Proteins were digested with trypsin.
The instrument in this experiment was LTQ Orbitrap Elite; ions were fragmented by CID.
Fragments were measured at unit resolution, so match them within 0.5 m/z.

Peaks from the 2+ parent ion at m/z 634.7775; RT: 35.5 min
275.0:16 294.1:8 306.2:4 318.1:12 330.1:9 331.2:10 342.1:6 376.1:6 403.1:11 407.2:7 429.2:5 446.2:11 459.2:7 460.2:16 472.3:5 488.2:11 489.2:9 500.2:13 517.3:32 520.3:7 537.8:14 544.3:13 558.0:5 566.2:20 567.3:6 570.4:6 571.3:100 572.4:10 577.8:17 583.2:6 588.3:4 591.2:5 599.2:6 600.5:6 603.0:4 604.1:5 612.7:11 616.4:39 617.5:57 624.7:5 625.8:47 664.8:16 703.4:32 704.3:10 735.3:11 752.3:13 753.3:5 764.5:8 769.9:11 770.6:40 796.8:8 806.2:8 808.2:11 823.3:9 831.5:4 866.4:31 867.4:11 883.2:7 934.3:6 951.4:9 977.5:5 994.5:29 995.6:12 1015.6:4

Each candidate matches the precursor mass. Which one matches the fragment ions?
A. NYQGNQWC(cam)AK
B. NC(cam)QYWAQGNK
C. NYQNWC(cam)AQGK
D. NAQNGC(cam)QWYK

Option B. b and y ions matched in the spectrum: 2 for A, 13 for B, 4 for C and 2 for D.

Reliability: firm
Peak annotations:
* 275.0 = b2+
* 318.1 = y3+
* 403.1 = b3+
* 429.2 = y4-NH3+
* 446.2 = y4+
* 517.3 = y5+
* 566.2 = b4+
* 567.3 = b4+ isotope
* 577.8 = y9++
* 625.8 = p-H2O++
* 703.4 = y6+
* 704.3 = y6+ isotope
* 735.3 = b5-NH3+
* 752.3 = b5+
* 753.3 = b5+ isotope
* 823.3 = b6+
* 866.4 = y7+
* 867.4 = y7+ isotope
* 934.3 = b7-NH3+
* 951.4 = b7+
* 977.5 = y8-NH3+
* 994.5 = y8+
* 995.6 = y8+ isotope